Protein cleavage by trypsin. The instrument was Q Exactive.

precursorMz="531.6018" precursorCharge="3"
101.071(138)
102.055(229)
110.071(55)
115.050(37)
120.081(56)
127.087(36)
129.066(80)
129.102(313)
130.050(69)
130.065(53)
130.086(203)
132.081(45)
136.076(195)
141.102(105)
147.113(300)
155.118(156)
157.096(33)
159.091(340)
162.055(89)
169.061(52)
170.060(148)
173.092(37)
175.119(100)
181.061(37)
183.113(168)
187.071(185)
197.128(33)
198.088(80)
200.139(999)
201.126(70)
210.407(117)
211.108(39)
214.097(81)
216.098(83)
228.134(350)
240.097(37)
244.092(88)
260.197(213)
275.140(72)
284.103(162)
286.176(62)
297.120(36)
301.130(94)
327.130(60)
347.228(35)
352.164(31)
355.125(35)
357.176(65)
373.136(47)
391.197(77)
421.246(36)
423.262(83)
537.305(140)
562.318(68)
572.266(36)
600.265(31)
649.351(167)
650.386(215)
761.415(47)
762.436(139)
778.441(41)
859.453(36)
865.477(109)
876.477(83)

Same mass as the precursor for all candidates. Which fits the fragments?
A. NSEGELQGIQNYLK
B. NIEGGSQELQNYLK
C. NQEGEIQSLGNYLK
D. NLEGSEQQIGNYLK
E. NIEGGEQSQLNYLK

Answer E: NIEGGEQSQLNYLK. Count the b and y ions that match: 5 for A, 7 for B, 4 for C, 6 for D and 10 for E.

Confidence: high
Assigned peaks:
m/z 101.07: imm. Q
m/z 102.06: imm. E
m/z 115.05: internal GG
m/z 129.10: y1-18
m/z 130.09: y1-17
m/z 136.08: imm. Y
m/z 147.11: y1
m/z 169.06: internal EG-18
m/z 187.07: internal EG
m/z 198.09: internal QS-18
m/z 200.14: a2
m/z 211.11: b2-17
m/z 216.10: internal QS
m/z 228.13: b2
m/z 244.09: internal EGG
m/z 260.20: y2
m/z 357.18: b3
m/z 373.14: internal EGGE
m/z 391.20: internal LNY
m/z 423.26: y3
m/z 537.31: y4
m/z 572.27: a6
m/z 600.27: b6
m/z 650.39: y5
m/z 761.42: y6-17
m/z 778.44: y6
m/z 865.48: y7